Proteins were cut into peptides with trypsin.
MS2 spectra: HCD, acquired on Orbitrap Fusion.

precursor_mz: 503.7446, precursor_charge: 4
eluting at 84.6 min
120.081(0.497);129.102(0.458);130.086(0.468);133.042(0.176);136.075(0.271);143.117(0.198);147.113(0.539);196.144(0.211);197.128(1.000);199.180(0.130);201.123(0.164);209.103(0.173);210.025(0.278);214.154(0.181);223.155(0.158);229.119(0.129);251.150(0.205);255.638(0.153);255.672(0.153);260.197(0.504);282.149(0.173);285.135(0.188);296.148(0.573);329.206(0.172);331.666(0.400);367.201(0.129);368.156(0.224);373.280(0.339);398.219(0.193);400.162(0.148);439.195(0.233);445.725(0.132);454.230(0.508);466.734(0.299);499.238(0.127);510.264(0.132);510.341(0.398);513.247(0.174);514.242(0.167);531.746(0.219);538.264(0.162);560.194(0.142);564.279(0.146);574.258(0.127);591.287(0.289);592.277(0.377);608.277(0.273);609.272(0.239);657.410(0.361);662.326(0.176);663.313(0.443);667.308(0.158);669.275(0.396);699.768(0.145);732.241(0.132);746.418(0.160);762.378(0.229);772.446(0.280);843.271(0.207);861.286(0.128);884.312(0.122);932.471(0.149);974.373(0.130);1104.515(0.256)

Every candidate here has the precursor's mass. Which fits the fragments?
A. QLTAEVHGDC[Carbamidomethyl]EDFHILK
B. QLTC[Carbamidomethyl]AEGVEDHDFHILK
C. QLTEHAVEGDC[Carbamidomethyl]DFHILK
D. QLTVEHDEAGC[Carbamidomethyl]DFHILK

Answer: C, QLTEHAVEGDC[Carbamidomethyl]DFHILK.

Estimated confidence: 99%
Fragment matches:
m/z 296.148: b(5)-H2O++
m/z 147.113: y(1)
m/z 454.230: b(4)-H2O
m/z 260.197: y(2)
m/z 120.081: imm(F)
m/z 130.086: y(1)-NH3
m/z 129.102: y(1)-H2O
m/z 663.313: b(6)-NH3
m/z 331.666: b(6)-H2O++
m/z 510.341: y(4)
m/z 669.275: b(12)-H2O++
m/z 592.277: b(5)-NH3
m/z 657.410: y(5)
m/z 373.280: y(3)
m/z 466.734: y(7)++
m/z 591.287: b(5)-H2O
m/z 772.446: y(6)
m/z 608.277: y(10)-H2O++
m/z 1104.515: y(9)
m/z 439.195: internal TEHA
m/z 762.378: b(7)-NH3
m/z 368.156: internal TEH
m/z 531.746: b(10)-H2O++
m/z 251.150: internal HI
m/z 398.219: internal FHI
m/z 285.135: internal FH
m/z 214.154: a(2)
m/z 133.042: imm(C(cam))
m/z 662.326: b(6)-H2O
m/z 513.247: internal DFHI
m/z 209.103: internal HA
m/z 329.206: y(5)++
m/z 514.242: y(13)+++
m/z 201.123: internal VE-CO
m/z 223.155: internal HI-CO
m/z 255.672: y(4)++
m/z 932.471: y(7)
m/z 400.162: internal DFH
m/z 560.194: internal C[Carbamidomethyl]DFH
m/z 445.725: b(8)-H2O++
m/z 229.119: internal VE
m/z 499.238: p-H2O++++